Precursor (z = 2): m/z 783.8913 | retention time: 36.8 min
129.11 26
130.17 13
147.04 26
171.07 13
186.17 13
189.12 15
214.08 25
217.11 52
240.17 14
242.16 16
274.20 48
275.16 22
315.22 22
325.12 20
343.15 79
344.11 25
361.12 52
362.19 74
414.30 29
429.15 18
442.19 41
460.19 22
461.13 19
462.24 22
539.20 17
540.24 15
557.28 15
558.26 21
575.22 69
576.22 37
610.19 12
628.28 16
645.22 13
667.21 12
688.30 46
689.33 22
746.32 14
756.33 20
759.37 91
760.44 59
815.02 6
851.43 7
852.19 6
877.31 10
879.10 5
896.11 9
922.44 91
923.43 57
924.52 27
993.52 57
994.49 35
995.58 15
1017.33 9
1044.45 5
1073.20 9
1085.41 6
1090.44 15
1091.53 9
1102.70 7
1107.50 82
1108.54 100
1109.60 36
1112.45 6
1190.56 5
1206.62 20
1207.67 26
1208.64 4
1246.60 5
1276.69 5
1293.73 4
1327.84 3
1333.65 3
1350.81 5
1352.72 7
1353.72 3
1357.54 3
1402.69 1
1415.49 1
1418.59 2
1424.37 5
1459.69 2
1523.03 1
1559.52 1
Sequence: TDGSVNAYAINVSQK, probability 0.99
Molecular formula: C66H107N19O25; Calculated mass: 1565.7686 Da; Precursor mass error: -0.3 ppm; Bond coverage: 12 of 14; Source protein: U4/U6.U5 small nuclear ribonucleoprotein 27 kDa protein (snrnp27, Q6GLZ8); Position in protein: 123-137; Taxon: Xenopus laevis; Measured neutral mass: 1565.768 Da; Order not fixed by the main ion series: T1-D2, N11-V12
Ion assignments:
922.44,y8
759.37,y7
1107.50,y10
343.15,b4-H2O
362.19,y3
575.22,y5
923.43,y8 M+1
993.52,y9
217.11,b2
361.12,b4
274.20,b3
688.30,y6
442.19,b5-H2O
994.49,y9 M+1
147.04,y1
460.19,b5
689.33,y6 M+1
462.24,y8++
275.16,y2
558.26,y5-NH3
1206.62,y11
628.28,b7-NH3
1090.44,y10-NH3
189.12,a2
557.28,y5-H2O or b6-NH3
645.22,b7
1091.53,y10-NH3 M+1
851.43,a9
1350.81,y13
1276.69,y12-NH3
1293.73,y12
1333.65,y13-NH3
1402.69,b14-H2O

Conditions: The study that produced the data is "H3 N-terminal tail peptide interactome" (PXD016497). The sample originates from Xenopus laevis. Recorded for this sample: material: egg extract; extract: biotinylated H3.3 N-terminal tail peptide pull-down, streptavidin beads. Enzyme: trypsin. Instrument used: Orbitrap Fusion. Fragmentation used: HCD. Expect fragment mass errors of up to 0.5 m/z.